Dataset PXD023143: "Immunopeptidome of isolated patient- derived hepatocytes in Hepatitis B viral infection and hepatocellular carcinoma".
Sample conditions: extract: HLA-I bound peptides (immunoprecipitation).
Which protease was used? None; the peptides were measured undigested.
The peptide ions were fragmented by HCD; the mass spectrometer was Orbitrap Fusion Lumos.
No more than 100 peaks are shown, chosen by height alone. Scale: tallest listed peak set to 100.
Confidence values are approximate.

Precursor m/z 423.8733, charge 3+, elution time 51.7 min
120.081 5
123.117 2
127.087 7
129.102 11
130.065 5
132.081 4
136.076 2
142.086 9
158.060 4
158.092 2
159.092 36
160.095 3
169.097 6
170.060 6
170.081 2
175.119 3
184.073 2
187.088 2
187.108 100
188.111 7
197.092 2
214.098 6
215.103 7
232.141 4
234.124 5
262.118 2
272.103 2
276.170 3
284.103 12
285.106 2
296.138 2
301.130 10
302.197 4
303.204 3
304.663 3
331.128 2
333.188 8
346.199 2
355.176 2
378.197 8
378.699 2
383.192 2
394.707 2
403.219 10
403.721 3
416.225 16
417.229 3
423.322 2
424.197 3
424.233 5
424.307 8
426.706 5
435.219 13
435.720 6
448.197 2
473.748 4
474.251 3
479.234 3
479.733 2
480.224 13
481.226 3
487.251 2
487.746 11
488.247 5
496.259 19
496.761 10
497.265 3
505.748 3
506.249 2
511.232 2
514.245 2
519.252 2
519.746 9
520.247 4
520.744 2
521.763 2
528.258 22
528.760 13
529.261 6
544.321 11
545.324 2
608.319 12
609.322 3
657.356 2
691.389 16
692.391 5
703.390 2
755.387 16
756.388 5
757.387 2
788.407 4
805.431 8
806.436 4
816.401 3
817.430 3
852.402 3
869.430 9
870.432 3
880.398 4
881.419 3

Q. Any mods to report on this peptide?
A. Yes; oxidation on M7.

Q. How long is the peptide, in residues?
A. The peptide is 10 residues long.

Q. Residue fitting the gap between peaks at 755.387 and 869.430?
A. The residue matching the gap of 114.043 is asparagine (N), residue mass 114.043.

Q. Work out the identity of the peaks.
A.
| m/z | ion |
|---|---|
| 187.11 | a2 |
| 159.09 | imm W |
| 528.26 | y8^2 |
| 496.26 | y8-64^2 |
| 755.39 | y6 |
| 416.23 | y4-64 |
| 691.39 | y6-64 |
| 435.22 | y7^2 |
| 528.76 | y8^2 isotope |
| 480.22 | y4 |
| 608.32 | y5 |
| 544.32 | y5-64 |
| 496.76 | y8-64^2 isotope |
| 403.22 | y7-64^2 |
| 301.13 | int. WN |
| 869.43 | y7 |
| 805.43 | y7-64 |
| 333.19 | y3 |
| 378.20 | y6^2 |
| 215.10 | b2 |
| 188.11 | a2 isotope |
| 435.72 | y7^2 isotope |
| 529.26 | y8^2 2nd isotope |
| 234.12 | int. NF-28 |
| 756.39 | y6 isotope |
| 692.39 | y6-64 isotope |
| 120.08 | imm F |
| 426.71 | y7-17^2 |
| 232.14 | y2 |
| 806.44 | y7-64 isotope |
| 417.23 | y4-64 isotope |
| 870.43 | y7 isotope |
| 304.66 | y5^2 |
| 609.32 | y5 isotope |
| 160.10 | imm W isotope |
| 175.12 | y1 |
| 852.40 | y7-17 |
| 276.17 | int. FK |
| 403.72 | y7-64^2 isotope |
| 481.23 | y4 isotope |
| 497.27 | y8-64^2 2nd isotope |
| 346.20 | y6-64^2 |
| 511.23 | b8-17^2 |
| 378.70 | y6^2 isotope |
| 197.09 | b2-18 |
| 262.12 | int. NF |
| 545.32 | y5-64 isotope |
| 448.20 | int. WNF |
| 519.25 | y8-18^2 |
| 158.09 | y1-17 |
| 757.39 | y6 2nd isotope |

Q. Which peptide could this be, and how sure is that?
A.
1. DVWNFKM(ox)TGR (99%)

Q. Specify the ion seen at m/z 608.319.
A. m/z 608.319: y5, the last 5 residues (KMTGR), charge 1+.